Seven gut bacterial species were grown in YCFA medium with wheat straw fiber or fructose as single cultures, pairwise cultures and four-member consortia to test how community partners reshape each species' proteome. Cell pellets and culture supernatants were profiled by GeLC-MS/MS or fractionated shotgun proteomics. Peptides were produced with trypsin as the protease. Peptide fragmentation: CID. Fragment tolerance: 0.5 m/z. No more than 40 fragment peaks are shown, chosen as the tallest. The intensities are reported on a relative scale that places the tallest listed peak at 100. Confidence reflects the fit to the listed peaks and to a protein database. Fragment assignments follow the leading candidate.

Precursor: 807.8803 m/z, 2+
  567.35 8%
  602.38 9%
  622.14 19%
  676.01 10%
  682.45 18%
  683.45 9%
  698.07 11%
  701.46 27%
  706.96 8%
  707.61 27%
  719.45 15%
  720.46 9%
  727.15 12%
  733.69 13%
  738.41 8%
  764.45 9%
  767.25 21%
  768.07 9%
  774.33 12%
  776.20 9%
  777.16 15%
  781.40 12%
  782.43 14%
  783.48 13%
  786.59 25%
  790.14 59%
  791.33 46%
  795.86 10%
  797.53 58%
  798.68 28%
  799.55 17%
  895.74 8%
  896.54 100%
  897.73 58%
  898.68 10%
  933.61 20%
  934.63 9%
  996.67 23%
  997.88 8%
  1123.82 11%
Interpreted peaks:
ion	m/z
y6	682.45
y7	797.53
y8	896.54
y10	1123.82
y13(2+)	706.96
b7	719.45
b9	933.61
b6-H2O	602.38
b7-H2O	701.46
y6 isotope	683.45
b7 isotope	720.46
y7 isotope	798.68
y8 isotope	897.73
b9 isotope	934.63
What it could be:
- TTSSDQVVDSM[+15.9949]STIK - highly likely, 90%
Modifications: oxidation on M11 | Theoretical neutral mass: 1613.7454 Da | Precursor mass error: +0.4 ppm | Share of listed intensity explained: 47% | Backbone bonds with an ion: 5 of 14 | Protein: D-alanyl-lipoteichoic acid acyltransferase DltB, MBOAT superfamily (SAMN02745229_01362, A0A1M5XVX1) | Protein's organism: Butyrivibrio fibrisolvens | Order not fixed by the main ion series: S3-D5, Q6-V7, S10-K15